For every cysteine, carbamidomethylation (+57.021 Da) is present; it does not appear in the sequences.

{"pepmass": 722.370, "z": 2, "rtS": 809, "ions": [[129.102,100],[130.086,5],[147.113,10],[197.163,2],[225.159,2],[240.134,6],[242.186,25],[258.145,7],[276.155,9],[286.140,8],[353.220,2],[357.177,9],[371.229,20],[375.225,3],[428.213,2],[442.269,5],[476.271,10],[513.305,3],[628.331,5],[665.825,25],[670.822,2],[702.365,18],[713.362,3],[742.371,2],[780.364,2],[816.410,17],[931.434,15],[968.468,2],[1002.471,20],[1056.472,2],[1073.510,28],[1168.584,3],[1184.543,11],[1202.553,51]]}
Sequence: LKEAADNPETVEK (confidence 0.99)
Modifications: none
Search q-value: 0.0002
Identified fragments: 129.102 is y1-H2O, 130.086 is y1-NH3, 147.113 is y1, 225.159 is b2-NH3, 242.186 is b2, 258.145 is y2-H2O, 276.155 is y2, 353.220 is b3-H2O, 371.229 is b3, 375.225 is y3, 442.269 is b4, 476.271 is y4, 513.305 is b5, 628.331 is b6, 665.825 is y12^2+, 702.365 is y6, 713.362 is precursor-H2O^2+, 742.371 is b7, 816.410 is y7, 931.434 is y8, 968.468 is b9, 1002.471 is y9, 1073.510 is y10, 1168.584 is b11, 1184.543 is y11-H2O, 1202.553 is y11

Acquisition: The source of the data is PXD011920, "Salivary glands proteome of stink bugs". Sample conditions: material: salivary glands (mature females); extract: soluble protein, trypsin digest. Proteins were proteolysed with trypsin. Instrument = Q Exactive Plus.